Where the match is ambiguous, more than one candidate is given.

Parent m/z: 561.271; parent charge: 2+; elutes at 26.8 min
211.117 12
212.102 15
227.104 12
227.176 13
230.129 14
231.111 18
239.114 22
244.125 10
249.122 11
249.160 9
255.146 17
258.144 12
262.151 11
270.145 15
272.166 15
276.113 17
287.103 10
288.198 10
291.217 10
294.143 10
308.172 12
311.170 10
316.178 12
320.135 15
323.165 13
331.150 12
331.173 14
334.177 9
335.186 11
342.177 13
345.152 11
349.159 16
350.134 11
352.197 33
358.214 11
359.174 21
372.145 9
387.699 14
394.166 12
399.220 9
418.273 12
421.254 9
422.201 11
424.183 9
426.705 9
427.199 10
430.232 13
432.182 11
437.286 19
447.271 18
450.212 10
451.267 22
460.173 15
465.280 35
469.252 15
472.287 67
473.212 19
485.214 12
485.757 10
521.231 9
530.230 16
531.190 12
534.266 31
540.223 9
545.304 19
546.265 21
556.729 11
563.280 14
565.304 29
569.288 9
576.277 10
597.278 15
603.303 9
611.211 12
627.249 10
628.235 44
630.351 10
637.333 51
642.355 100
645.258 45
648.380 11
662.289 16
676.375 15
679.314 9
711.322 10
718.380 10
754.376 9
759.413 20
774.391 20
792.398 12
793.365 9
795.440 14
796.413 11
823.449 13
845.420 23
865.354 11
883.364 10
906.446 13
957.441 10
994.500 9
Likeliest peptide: FEAHADYIR, probability 80%
What each peak is: 451.267 y3, 637.333 y5, 774.391 y6, 387.699 y6 2+, 845.420 y7, 485.214 b4, 957.441 y8-NH3, 249.122 a2

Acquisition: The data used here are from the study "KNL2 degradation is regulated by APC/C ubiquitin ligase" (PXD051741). Derived from Arabidopsis thaliana. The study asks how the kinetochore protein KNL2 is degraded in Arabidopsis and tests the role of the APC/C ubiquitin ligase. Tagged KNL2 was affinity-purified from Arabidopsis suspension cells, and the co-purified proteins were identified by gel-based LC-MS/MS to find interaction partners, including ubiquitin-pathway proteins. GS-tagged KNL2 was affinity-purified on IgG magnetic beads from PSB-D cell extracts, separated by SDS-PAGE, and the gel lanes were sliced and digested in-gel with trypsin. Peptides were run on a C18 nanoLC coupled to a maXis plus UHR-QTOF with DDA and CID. Conditions of this sample: extract: IgG bead affinity purification, in-gel tryptic digest. The peptides result from digestion with trypsin. Spectra were acquired on maXis.